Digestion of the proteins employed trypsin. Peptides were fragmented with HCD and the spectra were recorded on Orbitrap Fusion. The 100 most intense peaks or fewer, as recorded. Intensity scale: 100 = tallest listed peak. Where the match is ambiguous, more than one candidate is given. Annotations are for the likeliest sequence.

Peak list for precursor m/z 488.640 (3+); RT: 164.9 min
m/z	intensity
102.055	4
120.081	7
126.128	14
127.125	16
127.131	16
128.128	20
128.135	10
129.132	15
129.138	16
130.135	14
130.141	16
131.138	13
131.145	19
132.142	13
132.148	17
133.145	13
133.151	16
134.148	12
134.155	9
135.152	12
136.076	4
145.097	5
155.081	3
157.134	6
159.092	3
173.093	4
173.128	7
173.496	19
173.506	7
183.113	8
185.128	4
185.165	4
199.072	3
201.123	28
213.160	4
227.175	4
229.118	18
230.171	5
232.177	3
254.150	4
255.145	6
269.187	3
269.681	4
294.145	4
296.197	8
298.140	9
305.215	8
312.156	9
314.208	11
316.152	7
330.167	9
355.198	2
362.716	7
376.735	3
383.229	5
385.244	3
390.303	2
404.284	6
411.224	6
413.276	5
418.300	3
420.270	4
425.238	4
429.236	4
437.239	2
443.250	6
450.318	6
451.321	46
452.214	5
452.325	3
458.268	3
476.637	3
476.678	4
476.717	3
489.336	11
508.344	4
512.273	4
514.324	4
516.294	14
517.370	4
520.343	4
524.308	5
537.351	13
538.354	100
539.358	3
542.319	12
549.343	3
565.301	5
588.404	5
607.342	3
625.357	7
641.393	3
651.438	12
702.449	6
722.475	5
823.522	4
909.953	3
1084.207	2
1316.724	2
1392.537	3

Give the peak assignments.
451.321 y1, 538.354 y2, 269.681 y2 2+, 651.438 y3, 722.475 y4, 823.522 y5, 229.118 b2, 316.152 b3, 429.236 b4, 542.319 b5, 641.393 b6, 520.343 y2-H2O, 298.140 b3-H2O, 411.224 b4-H2O, 524.308 b5-H2O, 201.123 a2, 514.324 a5, 145.097 int. TA-CO, 155.081 int. TA-H2O, 157.134 int. AI-CO, 173.093 int. TA, 185.128 int. AI, 185.165 int. LV-CO, 213.160 int. LV, 227.175 int. LL, 296.197 int. SLL-H2O, 312.156 int. ESL-H2O, 314.208 int. SLL, 330.167 int. ESL, 385.244 int. LVTA, 413.276 int. SLLV, 443.250 int. ESLL, 102.055 imm(E), 305.215 cleaved tag, 126.128 tag reporter, 127.125 tag reporter, 127.131 tag reporter, 128.128 tag reporter, 128.135 tag reporter, 129.132 tag reporter, 129.138 tag reporter, 130.135 tag reporter, 130.141 tag reporter, 131.138 tag reporter, 131.145 tag reporter, 132.142 tag reporter, 132.148 tag reporter, 133.145 tag reporter, 133.151 tag reporter, 134.148 tag reporter, 134.155 tag reporter, 135.152 tag reporter, 452.325 y1 13C, 539.358 y2 13C

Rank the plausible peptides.
1. VESLLVTAISK[+304.2071] - 99%